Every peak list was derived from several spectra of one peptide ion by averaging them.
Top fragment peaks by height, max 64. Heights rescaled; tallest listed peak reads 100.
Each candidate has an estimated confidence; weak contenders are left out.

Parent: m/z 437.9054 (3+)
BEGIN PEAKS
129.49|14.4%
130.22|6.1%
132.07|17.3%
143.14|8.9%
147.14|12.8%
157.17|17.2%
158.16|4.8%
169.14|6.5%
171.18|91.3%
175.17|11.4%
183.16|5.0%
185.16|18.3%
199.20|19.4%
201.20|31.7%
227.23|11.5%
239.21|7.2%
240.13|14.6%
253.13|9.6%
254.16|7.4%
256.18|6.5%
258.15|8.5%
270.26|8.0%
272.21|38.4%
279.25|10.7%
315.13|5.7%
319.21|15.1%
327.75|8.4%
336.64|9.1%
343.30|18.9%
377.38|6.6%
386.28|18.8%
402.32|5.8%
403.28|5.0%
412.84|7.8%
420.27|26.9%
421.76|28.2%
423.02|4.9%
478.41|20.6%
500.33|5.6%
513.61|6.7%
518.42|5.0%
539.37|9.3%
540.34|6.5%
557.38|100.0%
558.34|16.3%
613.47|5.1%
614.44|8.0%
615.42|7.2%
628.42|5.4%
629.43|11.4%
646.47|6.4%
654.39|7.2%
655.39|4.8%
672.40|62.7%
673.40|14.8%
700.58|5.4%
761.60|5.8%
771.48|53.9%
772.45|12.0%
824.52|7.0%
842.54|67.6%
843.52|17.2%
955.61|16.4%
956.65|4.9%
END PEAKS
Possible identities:
1. VVSALAVDHTGSR - secure, 99%
Chemical formula: C55H94N18O19
Matched intensity: 69%
Cleavages seen: 10 of 12
Stretches of unproven order: G11-S12
Ions assigned:
  175.17 y1+
  319.21 y3+
  420.27 y4+
  557.38 y5+
  279.25 y5++
  672.40 y6+
  336.64 y6++
  771.48 y7+
  386.28 y7++
  842.54 y8+
  421.76 y8++
  955.61 y9+
  478.41 y9++
  343.30 y10+++
  199.20 b2+
  157.17 y1-H2O+
  402.32 y4-H2O+
  539.37 y5-H2O+
  654.39 y6-H2O+
  327.75 y6-H2O++
  377.38 y7-H2O++
  824.52 y8-H2O+
  412.84 y8-H2O++
  171.18 a2+
  258.15 y7+++ or a3+
  558.34 y5+ 13C
  673.40 y6+ 13C
  772.45 y7+ 13C
  843.52 y8+ 13C
  956.65 y9+ 13C

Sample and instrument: Taxon: Zea mays. Fragmentation = HCD. Fragment m/z values are accurate only to about 0.5.